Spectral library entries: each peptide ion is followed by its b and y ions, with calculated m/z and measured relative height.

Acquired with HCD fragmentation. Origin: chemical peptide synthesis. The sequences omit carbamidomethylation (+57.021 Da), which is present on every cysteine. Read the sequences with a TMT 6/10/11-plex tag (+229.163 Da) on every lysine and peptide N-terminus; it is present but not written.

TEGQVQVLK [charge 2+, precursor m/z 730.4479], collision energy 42
pk 331.218 40.0 = b1; pk 376.276 100.0 = y1; pk 460.260 35.0 = b2; pk 489.360 53.0 = y2;
pk 517.282 32.0 = b3; pk 588.428 30.0 = y3; pk 645.341 95.0 = b4; pk 716.487 18.0 = y4;
pk 744.409 46.0 = b5; pk 815.555 12.0 = y5; pk 872.468 66.0 = b6; pk 971.536 22.0 = b7;
pk 1000.635 9.0 = y7; pk 1084.620 9.0 = b8; pk 1129.678 4.0 = y8

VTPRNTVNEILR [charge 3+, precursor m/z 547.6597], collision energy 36
pk 175.119 68.0 = y1; pk 288.203 7.0 = y2; pk 329.239 18.0 = b1; pk 342.224 19.0 = b4^2;
pk 399.245 6.0 = b5^2; pk 401.287 19.0 = y3; pk 430.286 30.0 = b2; pk 449.769 5.0 = b6^2;
pk 499.303 7.0 = b7^2; pk 530.330 9.0 = y4; pk 556.325 23.0 = b8^2; pk 606.346 9.0 = y10^2;
pk 620.846 100.0 = b9^2; pk 644.373 38.0 = y5; pk 656.870 8.0 = y11^2; pk 677.388 40.0 = b10^2;
pk 733.930 24.0 = b11^2; pk 743.441 67.0 = y6; pk 844.489 11.0 = y7; pk 958.532 17.0 = y8;
pk 1240.685 5.0 = b9; pk 1353.769 1.0 = b10

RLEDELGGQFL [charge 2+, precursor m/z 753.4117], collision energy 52
pk 132.102 37.5 = y1; pk 279.170 25.0 = y2; pk 386.271 71.9 = b1; pk 436.737 65.6 = b5^2;
pk 493.279 6.2 = b6^2; pk 499.355 9.4 = b2; pk 521.790 6.2 = b7^2; pk 628.398 34.4 = b3;
pk 743.425 100.0 = b4; pk 872.468 18.7 = b5; pk 1042.573 6.2 = b7; pk 1099.594 3.1 = b8

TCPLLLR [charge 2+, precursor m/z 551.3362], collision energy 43
pk 175.119 100.0 = y1; pk 288.203 12.0 = y2; pk 331.218 27.0 = b1; pk 401.287 6.0 = y3;
pk 491.249 89.0 = b2; pk 514.371 3.0 = y4; pk 588.301 5.0 = b3; pk 611.424 36.0 = y5;
pk 701.385 66.0 = b4; pk 771.455 14.0 = y6; pk 814.469 26.0 = b5

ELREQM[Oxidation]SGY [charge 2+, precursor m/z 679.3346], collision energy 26
pk 182.081 64.7 = y1; pk 239.103 43.5 = y2; pk 326.135 37.6 = y3; pk 359.213 88.2 = b1;
pk 379.224 45.9 = b4^2; pk 443.253 50.6 = b5^2; pk 472.297 27.1 = b2; pk 473.170 16.5 = y4;
pk 516.771 50.6 = b6^2; pk 560.287 76.5 = b7^2; pk 588.798 100.0 = b8^2; pk 601.229 11.8 = y5;
pk 628.398 25.9 = b3; pk 757.441 37.6 = b4; pk 885.499 18.8 = b5; pk 999.456 52.9 = y8

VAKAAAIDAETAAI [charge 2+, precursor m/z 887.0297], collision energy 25
pk 203.139 1.0 = y2; pk 329.239 1.0 = b1; pk 375.224 1.0 = y4; pk 542.368 5.0 = b7^2;
pk 599.882 20.0 = b8^2; pk 635.400 5.0 = b9^2; pk 699.922 21.0 = b10^2; pk 750.445 34.0 = b11^2;
pk 785.964 69.0 = b12^2; pk 821.482 100.0 = b13^2; pk 899.608 1.0 = b5; pk 970.645 1.0 = b6;
pk 1083.729 2.0 = b7; pk 1198.756 1.0 = b8; pk 1398.836 1.0 = b10

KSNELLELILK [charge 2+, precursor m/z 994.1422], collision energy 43
pk 376.276 100.0 = y1; pk 489.360 63.0 = y2; pk 515.818 36.0 = b5^2; pk 572.361 42.0 = b6^2;
pk 587.428 50.0 = b1; pk 602.444 18.0 = y3; pk 636.882 83.0 = b7^2; pk 674.460 8.0 = b2;
pk 693.424 15.0 = b8^2; pk 715.528 20.0 = y4; pk 788.503 21.0 = b3; pk 844.570 11.0 = y5;
pk 917.546 53.0 = b4; pk 957.655 8.0 = y6; pk 1030.630 35.0 = b5; pk 1143.714 25.0 = b6;
pk 1272.756 48.0 = b7; pk 1385.840 18.0 = b8; pk 1498.925 7.0 = b9

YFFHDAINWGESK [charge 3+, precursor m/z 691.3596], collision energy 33
pk 376.276 8.0 = y1; pk 393.234 2.0 = b1; pk 412.718 12.0 = b4^2; pk 418.229 1.0 = y5^2;
pk 463.308 21.0 = y2; pk 470.232 100.0 = b5^2; pk 505.750 91.0 = b6^2; pk 540.302 5.0 = b2;
pk 562.292 14.0 = b7^2; pk 592.350 11.0 = y3; pk 619.314 29.0 = b8^2; pk 649.372 43.0 = y4;
pk 687.370 13.0 = b3; pk 712.353 4.0 = b9^2; pk 740.864 1.0 = b10^2; pk 824.429 3.0 = b4;
pk 835.451 14.0 = y5; pk 939.456 4.0 = b5; pk 949.494 14.0 = y6; pk 1010.493 3.0 = b6;
pk 1062.578 2.0 = y7; pk 1123.577 2.0 = b7; pk 1237.620 1.0 = b8

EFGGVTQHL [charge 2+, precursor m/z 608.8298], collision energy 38
pk 132.102 2.0 = y1; pk 269.161 100.0 = y2; pk 359.213 31.0 = b1; pk 397.219 3.0 = y3;
pk 498.267 6.0 = y4; pk 506.281 15.0 = b2; pk 543.282 11.0 = b8^2; pk 563.303 15.0 = b3;
pk 620.324 75.0 = b4; pk 719.393 81.0 = b5; pk 820.440 58.0 = b6; pk 858.447 3.0 = y8;
pk 948.499 66.0 = b7

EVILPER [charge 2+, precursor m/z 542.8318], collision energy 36
pk 175.119 100.0 = y1; pk 359.213 28.6 = b1; pk 401.214 17.5 = y3; pk 458.281 36.5 = b2;
pk 514.298 9.5 = y4; pk 571.365 79.3 = b3; pk 627.382 14.3 = y5; pk 684.449 79.3 = b4;
pk 726.451 28.6 = y6; pk 781.502 1.6 = b5; pk 910.545 27.0 = b6

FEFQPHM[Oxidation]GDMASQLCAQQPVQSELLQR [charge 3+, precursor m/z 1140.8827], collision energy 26
pk 175.119 5.0 = y1; pk 303.178 10.0 = y2; pk 581.781 11.0 = b7^2; pk 667.805 14.0 = b9^2;
pk 745.420 16.0 = y6; pk 768.844 16.0 = b11^2; pk 781.408 13.0 = b4; pk 812.360 6.0 = b12^2;
pk 873.479 10.0 = y7; pk 876.390 24.0 = b13^2; pk 932.932 28.0 = b14^2; pk 1012.947 30.0 = b15^2;
pk 1048.465 20.0 = b16^2; pk 1069.600 100.0 = y9; pk 1112.495 51.0 = b17^2; pk 1176.524 88.0 = b18^2;
pk 1197.659 25.0 = y10; pk 1274.585 9.0 = b20^2; pk 1320.620 10.0 = y23^2; pk 1325.717 19.0 = y11;
pk 1396.754 14.0 = y12; pk 1446.651 13.0 = b23^2; pk 1556.785 21.0 = y13; pk 1669.869 9.0 = y14

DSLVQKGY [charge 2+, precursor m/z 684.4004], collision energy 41
pk 182.081 3.0 = y1; pk 345.197 55.0 = b1; pk 432.229 73.0 = b2; pk 545.313 100.0 = b3;
pk 565.353 7.0 = b6^2; pk 593.863 4.0 = b7^2; pk 596.361 32.0 = y3; pk 644.382 62.0 = b4;
pk 724.419 27.0 = y4; pk 772.440 32.0 = b5; pk 823.488 15.0 = y5; pk 936.572 4.0 = y6;
pk 1023.604 12.0 = y7

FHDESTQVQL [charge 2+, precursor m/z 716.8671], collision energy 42
pk 132.102 15.6 = y1; pk 260.160 9.4 = y2; pk 377.239 56.3 = b1; pk 423.203 60.9 = b5^2;
pk 473.727 14.1 = b6^2; pk 514.298 54.7 = b2; pk 528.751 9.4 = y9^2; pk 537.756 9.4 = b7^2;
pk 629.324 100.0 = b3; pk 758.367 59.3 = b4; pk 845.399 29.7 = b5; pk 919.437 7.8 = y8;
pk 946.447 20.3 = b6; pk 1056.496 6.2 = y9; pk 1074.505 17.2 = b7